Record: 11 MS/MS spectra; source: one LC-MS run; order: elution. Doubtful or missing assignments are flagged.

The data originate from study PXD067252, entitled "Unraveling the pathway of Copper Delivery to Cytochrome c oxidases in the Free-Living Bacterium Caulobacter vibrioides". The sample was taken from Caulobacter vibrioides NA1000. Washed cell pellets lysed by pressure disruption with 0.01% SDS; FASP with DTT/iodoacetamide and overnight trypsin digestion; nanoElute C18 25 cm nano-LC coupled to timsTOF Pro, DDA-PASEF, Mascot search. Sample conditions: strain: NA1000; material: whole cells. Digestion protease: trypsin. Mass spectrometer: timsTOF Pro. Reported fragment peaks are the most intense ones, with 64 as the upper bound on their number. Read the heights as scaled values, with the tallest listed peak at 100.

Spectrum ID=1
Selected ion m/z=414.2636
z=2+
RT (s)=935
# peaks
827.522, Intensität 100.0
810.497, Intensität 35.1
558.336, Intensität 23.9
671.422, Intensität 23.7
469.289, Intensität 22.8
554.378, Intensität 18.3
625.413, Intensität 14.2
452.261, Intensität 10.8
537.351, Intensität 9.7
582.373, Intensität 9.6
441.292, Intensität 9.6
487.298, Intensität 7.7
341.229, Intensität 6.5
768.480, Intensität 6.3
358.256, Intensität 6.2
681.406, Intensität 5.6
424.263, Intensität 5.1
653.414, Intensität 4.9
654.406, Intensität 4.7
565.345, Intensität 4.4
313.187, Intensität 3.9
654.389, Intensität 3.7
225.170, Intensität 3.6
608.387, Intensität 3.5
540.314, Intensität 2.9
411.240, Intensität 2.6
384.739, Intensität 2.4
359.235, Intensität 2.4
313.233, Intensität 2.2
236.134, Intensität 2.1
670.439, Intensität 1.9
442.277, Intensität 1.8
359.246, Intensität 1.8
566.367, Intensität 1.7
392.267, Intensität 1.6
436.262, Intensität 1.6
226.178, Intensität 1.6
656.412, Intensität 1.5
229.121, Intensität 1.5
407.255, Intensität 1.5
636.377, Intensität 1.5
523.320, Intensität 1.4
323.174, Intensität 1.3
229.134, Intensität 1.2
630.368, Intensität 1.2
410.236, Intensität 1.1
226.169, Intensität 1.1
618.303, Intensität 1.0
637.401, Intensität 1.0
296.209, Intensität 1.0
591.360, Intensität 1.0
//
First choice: RLAQIAR [99%]
Molecular formula: C35H66N14O9
Explained intensity: 70%
Identified fragments: 827.522 (p) | 558.336 (y5) | 671.422 (y6) | 469.289 (b4) | 554.378 (a5) | 625.413 (a6) | 452.261 (b4-17) | 582.373 (b5) | 441.292 (a4) | 487.298 (y4) | 341.229 (b3) | 653.414 (b6) | 565.345 (b5-17) | 313.187 (int. LAQ) | 654.389 (y6-17) | 359.235 (y3) | 313.233 (a3) | 636.377 (b6-17)

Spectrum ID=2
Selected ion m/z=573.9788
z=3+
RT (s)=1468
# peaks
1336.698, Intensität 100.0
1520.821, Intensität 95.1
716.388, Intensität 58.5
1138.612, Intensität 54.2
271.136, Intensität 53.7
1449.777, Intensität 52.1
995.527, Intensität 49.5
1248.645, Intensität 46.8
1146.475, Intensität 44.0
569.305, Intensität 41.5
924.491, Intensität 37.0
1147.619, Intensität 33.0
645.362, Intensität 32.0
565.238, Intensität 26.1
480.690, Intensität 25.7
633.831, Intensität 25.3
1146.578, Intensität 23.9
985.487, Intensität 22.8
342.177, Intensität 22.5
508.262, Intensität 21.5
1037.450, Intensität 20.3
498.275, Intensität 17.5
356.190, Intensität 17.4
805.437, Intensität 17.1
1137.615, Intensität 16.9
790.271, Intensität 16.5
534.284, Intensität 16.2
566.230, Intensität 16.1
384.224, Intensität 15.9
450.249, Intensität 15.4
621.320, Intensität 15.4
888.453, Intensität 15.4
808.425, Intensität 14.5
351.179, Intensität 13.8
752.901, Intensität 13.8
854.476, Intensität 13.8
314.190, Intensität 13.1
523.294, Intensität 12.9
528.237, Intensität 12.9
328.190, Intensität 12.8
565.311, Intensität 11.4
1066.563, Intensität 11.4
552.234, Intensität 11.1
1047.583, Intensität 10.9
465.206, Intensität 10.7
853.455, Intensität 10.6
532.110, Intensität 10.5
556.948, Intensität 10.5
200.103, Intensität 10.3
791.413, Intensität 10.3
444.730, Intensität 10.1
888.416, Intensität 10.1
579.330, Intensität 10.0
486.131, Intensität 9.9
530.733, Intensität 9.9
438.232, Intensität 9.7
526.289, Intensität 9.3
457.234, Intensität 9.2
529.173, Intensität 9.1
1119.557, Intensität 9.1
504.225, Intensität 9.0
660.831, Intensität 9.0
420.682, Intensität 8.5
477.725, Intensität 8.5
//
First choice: AQAIAQAAAAHAAVEQAK [99%]
Molecular formula: C73H122N24O24
Explained intensity: 51%
Identified fragments: 1336.698 (y14) | 1520.821 (y16) | 716.388 (y7) | 271.136 (b3) | 1449.777 (y15) | 995.527 (y10) | 1248.645 (y13-17) | 569.305 (y12^2) | 924.491 (y9) | 645.362 (y6) | 342.177 (int. AQAA) | 498.275 (y10^2) | 1137.615 (y12) | 384.224 (b4) | 351.179 (int. AAAH) | 565.311 (b6-18) | 1066.563 (y11) | 853.455 (y8) | 200.103 (b2) | 438.232 (b5-17) | 457.234 (y4-18)

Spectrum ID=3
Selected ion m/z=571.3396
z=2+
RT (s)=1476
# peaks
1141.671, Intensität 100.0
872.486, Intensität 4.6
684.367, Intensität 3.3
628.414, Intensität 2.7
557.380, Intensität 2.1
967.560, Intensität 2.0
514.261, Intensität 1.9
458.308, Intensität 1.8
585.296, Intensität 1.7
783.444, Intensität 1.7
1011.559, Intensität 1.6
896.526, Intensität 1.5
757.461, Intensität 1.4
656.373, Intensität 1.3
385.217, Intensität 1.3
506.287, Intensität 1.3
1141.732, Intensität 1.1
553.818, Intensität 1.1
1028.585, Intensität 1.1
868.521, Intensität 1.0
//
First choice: LRDEAVVLAR [99%]
Molecular formula: C49H88N16O15
Explained intensity: 98%
Identified fragments: 1141.671 (p) | 872.486 (y8) | 684.367 (b6) | 628.414 (y6) | 557.380 (y5) | 967.560 (b9) | 514.261 (b4) | 458.308 (y4) | 585.296 (b5) | 783.444 (b7) | 1011.559 (y9-17) | 896.526 (b8) | 757.461 (y7) | 656.373 (a6) | 385.217 (b3) | 506.287 (y9-17^2) | 1028.585 (y9) | 868.521 (a8)

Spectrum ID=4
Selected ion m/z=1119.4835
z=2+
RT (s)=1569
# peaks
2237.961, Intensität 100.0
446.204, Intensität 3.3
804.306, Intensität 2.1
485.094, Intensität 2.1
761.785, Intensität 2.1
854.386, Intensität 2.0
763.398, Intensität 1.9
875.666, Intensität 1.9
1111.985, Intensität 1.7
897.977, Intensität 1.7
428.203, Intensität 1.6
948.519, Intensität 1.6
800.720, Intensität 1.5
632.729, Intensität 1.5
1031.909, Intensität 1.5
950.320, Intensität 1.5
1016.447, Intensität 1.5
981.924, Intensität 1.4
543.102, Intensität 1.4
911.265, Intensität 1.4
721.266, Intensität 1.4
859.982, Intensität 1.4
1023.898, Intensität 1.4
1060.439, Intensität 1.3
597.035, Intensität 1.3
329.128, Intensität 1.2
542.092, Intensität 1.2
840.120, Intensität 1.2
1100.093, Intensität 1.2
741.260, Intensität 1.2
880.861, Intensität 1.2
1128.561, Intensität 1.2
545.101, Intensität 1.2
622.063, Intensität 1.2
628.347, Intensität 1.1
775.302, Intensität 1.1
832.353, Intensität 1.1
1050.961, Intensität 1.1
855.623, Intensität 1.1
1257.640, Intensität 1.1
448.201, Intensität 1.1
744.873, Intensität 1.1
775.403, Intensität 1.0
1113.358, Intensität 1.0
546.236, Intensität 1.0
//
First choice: GGMTVC[+57.0215]DTC[+57.0215]GAQSERPGPVAST [60%]
Identified fragments: 2237.961 (p) | 446.204 (b5) | 804.306 (b8-18) | 428.203 (b5-18) | 1016.447 (b20^2) | 721.266 (b7) | 329.128 (b4-18) | 1128.561 (y11) | 1050.961 (b21-18^2)

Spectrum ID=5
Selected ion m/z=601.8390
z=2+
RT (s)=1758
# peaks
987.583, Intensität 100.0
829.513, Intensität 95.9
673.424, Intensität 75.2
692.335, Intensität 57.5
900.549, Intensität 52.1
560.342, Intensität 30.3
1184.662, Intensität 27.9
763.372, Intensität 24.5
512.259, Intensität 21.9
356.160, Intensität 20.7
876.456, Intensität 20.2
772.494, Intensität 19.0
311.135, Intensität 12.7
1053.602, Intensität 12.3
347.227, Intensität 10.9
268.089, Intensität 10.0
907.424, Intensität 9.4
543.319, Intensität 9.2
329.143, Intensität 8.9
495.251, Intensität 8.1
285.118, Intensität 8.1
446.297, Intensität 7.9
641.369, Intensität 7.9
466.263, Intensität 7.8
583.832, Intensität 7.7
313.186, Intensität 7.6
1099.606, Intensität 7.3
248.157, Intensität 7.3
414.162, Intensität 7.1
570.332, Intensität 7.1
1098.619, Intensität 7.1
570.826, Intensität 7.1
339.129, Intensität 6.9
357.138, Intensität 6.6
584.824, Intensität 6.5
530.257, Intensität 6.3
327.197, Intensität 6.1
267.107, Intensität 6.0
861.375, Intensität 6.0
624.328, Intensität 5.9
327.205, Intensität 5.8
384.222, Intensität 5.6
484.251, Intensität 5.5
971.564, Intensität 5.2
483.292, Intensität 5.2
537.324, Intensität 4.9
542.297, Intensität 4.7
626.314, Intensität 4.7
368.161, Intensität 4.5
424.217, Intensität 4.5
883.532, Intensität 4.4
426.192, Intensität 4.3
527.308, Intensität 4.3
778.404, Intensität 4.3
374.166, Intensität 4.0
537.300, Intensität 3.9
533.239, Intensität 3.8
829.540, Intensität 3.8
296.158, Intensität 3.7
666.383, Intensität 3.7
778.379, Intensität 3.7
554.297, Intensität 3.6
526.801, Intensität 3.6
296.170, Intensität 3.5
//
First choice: NTSAGVINVVTK [99%]
Molecular formula: C51H91N15O18
Explained intensity: 56%
Identified fragments: 987.583 (y10) | 829.513 (y8) | 673.424 (y6) | 900.549 (y9) | 560.342 (y5) | 356.160 (b4-18) | 772.494 (y7) | 347.227 (y3) | 543.319 (y5-17) | 285.118 (b3-18) | 446.297 (y4) | 313.186 (int. NVV) | 248.157 (y2) | 414.162 (b5-17) | 357.138 (b4-17) | 530.257 (b6) | 327.205 (int. VIN) | 384.222 (int. GVIN) | 626.314 (b7-17) | 883.532 (y9-17) | 374.166 (b4)

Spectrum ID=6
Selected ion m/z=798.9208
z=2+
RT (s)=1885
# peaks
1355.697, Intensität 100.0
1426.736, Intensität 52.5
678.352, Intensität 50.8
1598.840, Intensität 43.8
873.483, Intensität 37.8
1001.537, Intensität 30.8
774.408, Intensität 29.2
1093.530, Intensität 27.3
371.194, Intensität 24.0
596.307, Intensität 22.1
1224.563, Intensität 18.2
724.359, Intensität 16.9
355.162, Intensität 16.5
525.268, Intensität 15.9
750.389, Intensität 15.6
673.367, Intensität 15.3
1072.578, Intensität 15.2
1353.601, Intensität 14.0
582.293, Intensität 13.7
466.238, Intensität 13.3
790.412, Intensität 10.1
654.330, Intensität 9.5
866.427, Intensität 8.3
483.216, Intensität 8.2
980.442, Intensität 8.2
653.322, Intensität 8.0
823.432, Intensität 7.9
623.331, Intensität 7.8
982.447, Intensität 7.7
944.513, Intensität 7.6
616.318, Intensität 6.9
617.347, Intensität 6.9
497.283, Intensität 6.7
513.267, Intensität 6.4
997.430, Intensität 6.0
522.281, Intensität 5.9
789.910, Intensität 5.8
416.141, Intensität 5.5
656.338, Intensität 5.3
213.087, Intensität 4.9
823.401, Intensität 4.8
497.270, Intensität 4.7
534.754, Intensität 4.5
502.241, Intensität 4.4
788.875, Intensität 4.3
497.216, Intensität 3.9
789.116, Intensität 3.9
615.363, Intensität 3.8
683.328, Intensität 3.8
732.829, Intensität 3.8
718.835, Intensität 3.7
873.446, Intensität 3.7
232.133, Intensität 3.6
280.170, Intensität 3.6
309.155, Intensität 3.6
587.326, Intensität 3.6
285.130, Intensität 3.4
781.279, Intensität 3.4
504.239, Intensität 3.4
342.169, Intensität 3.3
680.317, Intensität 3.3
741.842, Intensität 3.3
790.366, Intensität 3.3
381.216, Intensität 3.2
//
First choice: VAAPDAAGAVTGAGALER [90%]
Molecular formula: C67H113N21O24
Explained intensity: 57%
Identified fragments: 1355.697 (y15) | 1426.736 (y16) | 678.352 (y15^2) | 873.483 (y9) | 1001.537 (y11) | 774.408 (y8) | 596.307 (b7) | 724.359 (b9) | 355.162 (int. AAPD) | 525.268 (b6) | 673.367 (y7) | 1072.578 (y12) | 790.412 (p-17^2) | 653.322 (b8) | 823.432 (b10) | 944.513 (y10) | 789.910 (p-18^2) | 656.338 (y7-17) | 213.087 (int. PD) | 497.270 (a6)
Another precursor seems to contribute: IQEMLDDQGVYAGR, 2+, precursor 797.88. Ions: 371.194 (b3) | 750.389 (y7) | 980.442 (y9) | 1093.530 (y10) | 1224.563 (y11)

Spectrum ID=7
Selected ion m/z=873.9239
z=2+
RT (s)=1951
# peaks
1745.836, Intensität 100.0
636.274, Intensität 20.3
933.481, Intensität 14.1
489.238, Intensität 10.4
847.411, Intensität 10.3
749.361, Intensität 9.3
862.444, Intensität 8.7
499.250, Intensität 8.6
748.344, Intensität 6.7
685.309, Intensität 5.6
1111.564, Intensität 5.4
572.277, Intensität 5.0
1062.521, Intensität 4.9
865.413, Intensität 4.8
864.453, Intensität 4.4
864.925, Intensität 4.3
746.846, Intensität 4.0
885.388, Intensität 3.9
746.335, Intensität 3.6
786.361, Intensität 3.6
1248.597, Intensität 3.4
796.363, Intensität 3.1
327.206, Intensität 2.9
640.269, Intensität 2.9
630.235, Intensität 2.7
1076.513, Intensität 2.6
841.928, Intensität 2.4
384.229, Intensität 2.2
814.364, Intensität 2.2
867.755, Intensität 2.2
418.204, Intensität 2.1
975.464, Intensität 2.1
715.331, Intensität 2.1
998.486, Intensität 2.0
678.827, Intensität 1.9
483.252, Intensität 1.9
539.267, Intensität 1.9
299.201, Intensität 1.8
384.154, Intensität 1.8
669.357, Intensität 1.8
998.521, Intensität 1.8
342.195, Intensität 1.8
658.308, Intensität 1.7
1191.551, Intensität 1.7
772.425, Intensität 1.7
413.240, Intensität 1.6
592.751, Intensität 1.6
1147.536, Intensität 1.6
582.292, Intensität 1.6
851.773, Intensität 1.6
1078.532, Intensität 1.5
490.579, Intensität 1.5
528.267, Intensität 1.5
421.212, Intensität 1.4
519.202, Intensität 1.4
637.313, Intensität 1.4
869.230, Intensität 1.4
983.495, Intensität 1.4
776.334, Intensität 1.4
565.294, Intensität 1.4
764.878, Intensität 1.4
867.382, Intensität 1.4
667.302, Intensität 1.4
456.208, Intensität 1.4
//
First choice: VGVAGDGEEALIM[+15.9949]ANER [99%]
Molecular formula: C71H119N21O28S
Explained intensity: 42%
Identified fragments: 636.274 (y5) | 933.481 (y8) | 489.238 (y4) | 749.361 (y6) | 862.444 (y7) | 499.250 (b6) | 685.309 (b8) | 1111.564 (b12) | 572.277 (y5-64) | 1062.521 (y9) | 865.413 (p-17^2) | 864.925 (p-18^2) | 885.388 (b10) | 746.335 (y14^2) | 786.361 (a9) | 1248.597 (y11) | 327.206 (b4) | 384.229 (b5) | 814.364 (b9) | 418.204 (y3) | 998.486 (b11) | 998.521 (y9-64) | 1191.551 (y10) | 867.382 (b10-18) | 667.302 (b8-18)
Another precursor seems to contribute: LLDAANATGAPDQAFNR, 2+, precursor 872.93. Ions: 413.240 (b4) | 669.357 (b7) | 975.464 (y9) | 1076.513 (y10)

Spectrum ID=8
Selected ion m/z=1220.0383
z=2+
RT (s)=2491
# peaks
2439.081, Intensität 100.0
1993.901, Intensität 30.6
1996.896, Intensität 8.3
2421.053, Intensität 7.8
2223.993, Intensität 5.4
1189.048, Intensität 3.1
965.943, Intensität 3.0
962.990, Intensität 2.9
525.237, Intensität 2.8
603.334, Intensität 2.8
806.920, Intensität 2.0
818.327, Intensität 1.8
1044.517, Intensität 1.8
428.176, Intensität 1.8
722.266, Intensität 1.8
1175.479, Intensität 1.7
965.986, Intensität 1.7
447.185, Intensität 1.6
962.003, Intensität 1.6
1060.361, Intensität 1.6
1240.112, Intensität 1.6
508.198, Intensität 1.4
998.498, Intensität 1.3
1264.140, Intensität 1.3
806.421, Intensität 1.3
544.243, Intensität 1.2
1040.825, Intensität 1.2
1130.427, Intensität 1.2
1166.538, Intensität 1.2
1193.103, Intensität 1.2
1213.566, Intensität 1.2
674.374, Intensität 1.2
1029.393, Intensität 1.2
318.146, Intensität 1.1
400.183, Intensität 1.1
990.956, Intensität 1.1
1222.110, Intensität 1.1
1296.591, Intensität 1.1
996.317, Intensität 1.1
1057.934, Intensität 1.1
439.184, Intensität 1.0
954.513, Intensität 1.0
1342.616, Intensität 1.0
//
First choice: SQTEPPEDLM[+15.9949]QYEAMAQDALR [35%]; SQTEPPEDLMQYEAM[+15.9949]AQDALR [20%]
Positional isomers that this scan does not fully resolve.
Identified fragments (top candidate): 2439.081 (p) | 1993.901 (y17) | 2223.993 (y19) | 525.237 (b5-18) | 428.176 (b4-18)

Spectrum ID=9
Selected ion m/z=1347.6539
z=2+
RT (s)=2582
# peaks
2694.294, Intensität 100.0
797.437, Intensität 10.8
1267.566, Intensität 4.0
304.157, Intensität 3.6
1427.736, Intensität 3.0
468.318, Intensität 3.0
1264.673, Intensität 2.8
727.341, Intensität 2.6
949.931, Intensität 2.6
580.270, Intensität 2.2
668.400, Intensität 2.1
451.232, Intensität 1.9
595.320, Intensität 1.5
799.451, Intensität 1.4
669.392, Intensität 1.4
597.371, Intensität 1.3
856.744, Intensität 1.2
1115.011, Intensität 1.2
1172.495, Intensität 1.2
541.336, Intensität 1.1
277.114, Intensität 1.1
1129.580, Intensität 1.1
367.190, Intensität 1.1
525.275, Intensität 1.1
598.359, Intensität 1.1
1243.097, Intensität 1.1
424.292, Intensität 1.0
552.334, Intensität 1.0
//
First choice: LVALAEAEPEQLYPEGEGAFEFER [90%]
Molecular formula: C122H180N28O41
Explained intensity: 87%
Identified fragments: 2694.294 (p) | 797.437 (b8) | 1267.566 (y11) | 304.157 (y2) | 1427.736 (b13) | 468.318 (b5) | 1264.673 (b12) | 727.341 (y5) | 580.270 (y4) | 668.400 (b7) | 451.232 (y3) | 597.371 (b6)

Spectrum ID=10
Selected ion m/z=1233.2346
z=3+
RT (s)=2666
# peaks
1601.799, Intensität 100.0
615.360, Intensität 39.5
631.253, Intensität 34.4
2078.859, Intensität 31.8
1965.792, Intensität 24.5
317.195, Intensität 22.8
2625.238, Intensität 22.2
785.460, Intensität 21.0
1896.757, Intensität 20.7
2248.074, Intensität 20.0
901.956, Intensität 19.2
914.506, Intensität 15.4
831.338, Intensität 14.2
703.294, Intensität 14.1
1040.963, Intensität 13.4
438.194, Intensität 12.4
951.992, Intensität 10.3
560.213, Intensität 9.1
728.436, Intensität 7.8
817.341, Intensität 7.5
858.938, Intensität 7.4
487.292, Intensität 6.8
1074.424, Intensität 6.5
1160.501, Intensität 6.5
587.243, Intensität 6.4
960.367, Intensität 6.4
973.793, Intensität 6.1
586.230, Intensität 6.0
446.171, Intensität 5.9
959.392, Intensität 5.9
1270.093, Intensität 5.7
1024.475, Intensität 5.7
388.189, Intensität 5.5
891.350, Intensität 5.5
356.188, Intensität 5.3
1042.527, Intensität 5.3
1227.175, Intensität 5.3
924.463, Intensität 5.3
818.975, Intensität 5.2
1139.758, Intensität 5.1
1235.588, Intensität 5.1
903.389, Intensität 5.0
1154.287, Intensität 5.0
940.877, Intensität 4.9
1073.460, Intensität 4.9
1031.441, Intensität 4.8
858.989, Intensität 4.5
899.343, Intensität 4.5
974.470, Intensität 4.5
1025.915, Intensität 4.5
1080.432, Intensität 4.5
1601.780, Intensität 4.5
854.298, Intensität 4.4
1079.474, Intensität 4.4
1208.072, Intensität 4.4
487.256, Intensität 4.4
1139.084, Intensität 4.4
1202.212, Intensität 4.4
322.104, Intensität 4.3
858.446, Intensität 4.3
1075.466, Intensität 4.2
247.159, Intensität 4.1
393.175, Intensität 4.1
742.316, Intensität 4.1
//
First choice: AAAC[+57.0215]DAAAEELSQYGEC[+57.0215]VSLPGDVSTMEGIQGLAAR [90%]
Molecular formula: C152H245N43O58S3
Explained intensity: 57%
Identified fragments: 1601.799 (y16) | 615.360 (y6) | 631.253 (b7) | 2078.859 (b20-18) | 1965.792 (b19-18) | 317.195 (y3) | 2625.238 (y25) | 785.460 (y8) | 1896.757 (b18) | 914.506 (y9) | 831.338 (b9) | 560.213 (b6) | 728.436 (y7) | 487.292 (y5) | 1160.501 (b12) | 960.367 (b10) | 446.171 (int. GEC[+57.0215]V) | 1073.460 (b11)

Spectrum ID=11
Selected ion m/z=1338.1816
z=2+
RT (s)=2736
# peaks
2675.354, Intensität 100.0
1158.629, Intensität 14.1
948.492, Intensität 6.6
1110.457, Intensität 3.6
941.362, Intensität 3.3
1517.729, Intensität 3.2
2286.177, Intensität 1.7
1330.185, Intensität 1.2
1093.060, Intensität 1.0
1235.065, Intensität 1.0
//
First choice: NFQGYTDDPAPVLVPIGPSSIGQFR [60%]
Identified fragments: 2675.354 (p) | 1158.629 (y11) | 948.492 (y9) | 941.362 (b8) | 1517.729 (b14) | 2286.177 (y22)